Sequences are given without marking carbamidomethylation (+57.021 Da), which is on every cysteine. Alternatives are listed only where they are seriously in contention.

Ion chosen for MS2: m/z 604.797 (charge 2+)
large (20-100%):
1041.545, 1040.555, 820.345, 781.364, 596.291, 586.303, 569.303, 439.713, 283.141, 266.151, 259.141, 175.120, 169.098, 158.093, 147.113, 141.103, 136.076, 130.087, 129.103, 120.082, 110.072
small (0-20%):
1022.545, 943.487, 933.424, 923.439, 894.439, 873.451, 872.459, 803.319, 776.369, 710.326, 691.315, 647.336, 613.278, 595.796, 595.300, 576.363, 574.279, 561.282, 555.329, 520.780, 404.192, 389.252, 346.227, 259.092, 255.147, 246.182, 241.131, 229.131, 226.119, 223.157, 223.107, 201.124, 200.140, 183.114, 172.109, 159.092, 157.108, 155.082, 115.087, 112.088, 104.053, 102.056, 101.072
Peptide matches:
- REFEEEITR (prob. 99%)
Formula: C51H81N15O19
Intensity explained: 28%
Bond coverage: 7 of 8
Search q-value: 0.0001
Taxon: Neurospora crassa
Stretches of unproven order: R1-E2
Ion assignments:
175.120,y1
596.291,precursor-NH3^2
820.345,b6
158.093,y1-NH3
259.141,y2-NH3
120.082,F immonium
112.088,R-NH3 immonium
923.439,y7
647.336,y5
102.056,E immonium
389.252,y3
933.424,b7
595.796,precursor-H2O^2
157.108,y1-H2O
803.319,b6-NH3
691.315,b5
776.369,y6

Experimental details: The sample was sourced from Neurospora crassa. Sample details: strain: FGSC 2489; genotype: wild type; medium: Vogel's salts, pre-grown on 2% sucrose; treatment: D-xylose; dose: 2 mM; time: 2 minute. Protease: trypsin. Instrument: Q Exactive.